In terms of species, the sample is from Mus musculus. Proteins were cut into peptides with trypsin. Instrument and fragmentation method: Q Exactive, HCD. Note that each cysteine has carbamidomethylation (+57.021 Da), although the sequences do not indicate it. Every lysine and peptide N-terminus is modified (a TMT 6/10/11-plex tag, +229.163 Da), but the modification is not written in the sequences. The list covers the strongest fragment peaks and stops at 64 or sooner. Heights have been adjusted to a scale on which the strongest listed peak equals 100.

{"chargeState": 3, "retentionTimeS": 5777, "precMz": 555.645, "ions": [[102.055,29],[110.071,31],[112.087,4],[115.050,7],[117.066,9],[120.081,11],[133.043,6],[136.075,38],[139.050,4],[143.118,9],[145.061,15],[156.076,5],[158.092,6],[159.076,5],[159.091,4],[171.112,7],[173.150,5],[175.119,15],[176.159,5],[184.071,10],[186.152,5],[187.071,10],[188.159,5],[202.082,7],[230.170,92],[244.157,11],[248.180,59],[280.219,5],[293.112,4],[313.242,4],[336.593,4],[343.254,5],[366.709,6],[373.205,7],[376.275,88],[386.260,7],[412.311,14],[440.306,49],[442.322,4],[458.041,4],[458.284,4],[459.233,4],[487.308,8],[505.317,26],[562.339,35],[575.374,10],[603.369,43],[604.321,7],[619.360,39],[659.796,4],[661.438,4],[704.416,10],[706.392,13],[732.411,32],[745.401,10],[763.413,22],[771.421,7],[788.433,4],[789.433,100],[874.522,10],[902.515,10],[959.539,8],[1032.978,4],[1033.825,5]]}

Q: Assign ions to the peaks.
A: y1 +K = 376.275; y2 +E = 505.317; y3 +G = 562.339; y4 +G = 619.360; y5 +S = 706.392; y6 +G = 763.413; b2 +PL = 440.306; b3 +Y = 603.369; b4 +E = 732.411; b5 +G = 789.433; b6 +L = 902.515; b7 +G = 959.539; y2-H2O = 487.308; y2-H2O²⁺ = 244.157; y6-H2O = 745.401; y6-H2O²⁺ = 373.205; b5-H2O = 771.421; a2 = 412.311; a3 = 575.374; a4 = 704.416; a6 = 874.522; internal-GG = 115.050; internal-GS-CO = 117.066; internal-GL-CO = 143.118; internal-GS = 145.061; internal-EG-CO = 159.076; internal-GL = 171.112; internal-GSG-H2O = 184.071; internal-EG = 187.071; internal-GSG = 202.082; internal-YE = 293.112; immonium E = 102.055; immonium Y = 136.075; whole tag = 230.170

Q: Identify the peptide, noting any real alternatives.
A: PLYEGLGSGGEK
How sure: 99%